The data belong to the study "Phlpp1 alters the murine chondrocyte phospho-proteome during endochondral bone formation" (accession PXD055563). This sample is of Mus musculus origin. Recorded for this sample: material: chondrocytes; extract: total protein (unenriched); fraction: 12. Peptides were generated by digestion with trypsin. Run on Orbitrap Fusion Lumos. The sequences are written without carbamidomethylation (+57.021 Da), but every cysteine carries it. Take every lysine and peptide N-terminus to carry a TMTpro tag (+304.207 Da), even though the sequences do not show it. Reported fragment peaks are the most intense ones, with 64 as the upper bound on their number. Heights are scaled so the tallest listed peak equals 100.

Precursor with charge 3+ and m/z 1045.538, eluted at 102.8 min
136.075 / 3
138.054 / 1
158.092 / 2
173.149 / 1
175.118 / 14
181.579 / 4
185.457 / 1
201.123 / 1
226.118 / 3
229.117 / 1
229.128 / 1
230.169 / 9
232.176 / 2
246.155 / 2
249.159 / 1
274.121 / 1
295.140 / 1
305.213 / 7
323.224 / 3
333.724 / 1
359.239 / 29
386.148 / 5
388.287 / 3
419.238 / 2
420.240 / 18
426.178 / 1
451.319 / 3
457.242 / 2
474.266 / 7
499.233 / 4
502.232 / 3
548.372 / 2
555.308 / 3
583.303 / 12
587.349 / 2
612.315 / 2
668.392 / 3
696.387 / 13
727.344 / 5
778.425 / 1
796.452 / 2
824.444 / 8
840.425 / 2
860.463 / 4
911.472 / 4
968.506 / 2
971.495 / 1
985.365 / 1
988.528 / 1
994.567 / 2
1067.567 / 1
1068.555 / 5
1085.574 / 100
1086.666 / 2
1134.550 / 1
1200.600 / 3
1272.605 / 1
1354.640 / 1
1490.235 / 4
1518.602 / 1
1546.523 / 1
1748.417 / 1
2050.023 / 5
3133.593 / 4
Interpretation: DYIQSTMETEKDPQCLLDLAR
Estimated confidence: very high, 99%
Not ruled out: none in contention
Monoisotopic mass: 3133.5921 Da
Matched intensity: 83%
Bond coverage: 15 of 20
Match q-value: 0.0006
Neutral mass: 3133.592 Da
Ion assignments: 1085.57 -> y9 | 359.24 -> y3 | 420.24 -> b1 | 175.12 -> y1 | 696.39 -> b3 | 583.30 -> b2 | 824.44 -> b4 | 305.21 -> cleaved tag | 474.27 -> y4 | 2050.02 -> b12 | 1068.56 -> y9-17 | 727.34 -> PQCLLD internal | 386.15 -> PQC internal | 860.46 -> y7 | 499.23 -> PQCL internal | 911.47 -> b5 | 555.31 -> a2 | 1200.60 -> y10 | 136.08 -> immonium Y | 668.39 -> a3 | 226.12 -> PQ internal | 502.23 -> CLLD internal | 587.35 -> y5 | 796.45 -> a4 | 246.16 -> y2 | 158.09 -> y1-17 | 612.32 -> PQCLL internal | 457.24 -> y4-17 | 1272.61 -> b8 | 778.43 -> TEKD internal | 971.50 -> y8-17 | 229.12 -> LD internal | 988.53 -> y8 | 1067.57 -> y9-18 | 201.12 -> LD-28 internal | 274.12 -> CL internal | 229.13 -> y2-17